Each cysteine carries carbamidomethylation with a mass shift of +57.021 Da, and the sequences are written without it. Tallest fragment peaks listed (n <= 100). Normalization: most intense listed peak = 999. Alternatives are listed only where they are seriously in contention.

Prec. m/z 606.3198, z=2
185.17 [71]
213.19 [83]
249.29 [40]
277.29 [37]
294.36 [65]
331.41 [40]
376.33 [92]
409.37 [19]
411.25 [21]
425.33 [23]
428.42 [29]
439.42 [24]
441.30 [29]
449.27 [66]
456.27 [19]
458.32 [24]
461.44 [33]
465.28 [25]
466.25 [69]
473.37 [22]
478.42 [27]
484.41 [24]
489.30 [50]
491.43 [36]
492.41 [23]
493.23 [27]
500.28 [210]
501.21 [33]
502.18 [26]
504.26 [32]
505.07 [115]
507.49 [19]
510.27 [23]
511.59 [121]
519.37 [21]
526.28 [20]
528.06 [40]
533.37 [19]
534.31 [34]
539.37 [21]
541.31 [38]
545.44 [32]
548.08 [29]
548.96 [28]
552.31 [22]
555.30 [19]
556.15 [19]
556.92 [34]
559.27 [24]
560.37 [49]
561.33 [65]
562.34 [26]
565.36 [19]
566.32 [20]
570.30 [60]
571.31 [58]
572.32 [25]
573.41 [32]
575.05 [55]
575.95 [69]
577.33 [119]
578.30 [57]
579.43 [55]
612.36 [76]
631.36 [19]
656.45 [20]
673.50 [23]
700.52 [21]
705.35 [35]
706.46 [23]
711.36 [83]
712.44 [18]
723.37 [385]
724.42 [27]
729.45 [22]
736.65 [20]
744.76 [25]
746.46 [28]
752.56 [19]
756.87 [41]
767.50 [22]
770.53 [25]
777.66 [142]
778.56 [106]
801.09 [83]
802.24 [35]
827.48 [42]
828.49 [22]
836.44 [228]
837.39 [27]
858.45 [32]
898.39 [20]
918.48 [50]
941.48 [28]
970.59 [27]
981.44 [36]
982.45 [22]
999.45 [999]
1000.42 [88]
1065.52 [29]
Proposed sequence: VIYIEQGDFK (confident)
Molecular formula: C57H86N12O17; Monoisotopic mass: 1210.6234 Da; Mass error: +1.4 ppm; Explained intensity: 48%; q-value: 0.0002; Protein match: Probable glutamine--tRNA ligase (GlnRS, Q9Y105); Location: 614-623; Precursor neutral mass: 1210.625 Da; Stretches of unproven order: V1-I2, E5-Q6, G7-D8
Fragment assignments: 999.45 = y8; 723.37 = y6; 836.44 = y7; 500.28 = y8^2; 577.33 = y5-NH3; 376.33 = b3; 1000.42 = y8 13C; 213.19 = b2; 185.17 = a2; 466.25 = y4; 449.27 = y4-NH3; 578.30 = y5-NH3 13C; 489.30 = b4; 918.48 = b8; 705.35 = y6-H2O; 1065.52 = b9; 746.46 = b6; 837.39 = y7 13C; 724.42 = y6 13C; 729.45 = b6-NH3

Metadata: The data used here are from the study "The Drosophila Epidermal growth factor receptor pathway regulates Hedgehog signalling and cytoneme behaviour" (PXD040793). Sample from Drosophila melanogaster. Experimental condition: material: whole larvae; genotype: act-Gal4, Gal80ts > UAS-Ihog-RFP; treatment: RFP-Trap pull-down of Ihog-RFP; time: 18 h transgene expression; extract: RFP-Trap immunoprecipitate. Digestion of the proteins employed trypsin. Spectra were recorded on LTQ Orbitrap Velos using CID fragmentation. MS2 resolution: low (0.5 m/z tolerance).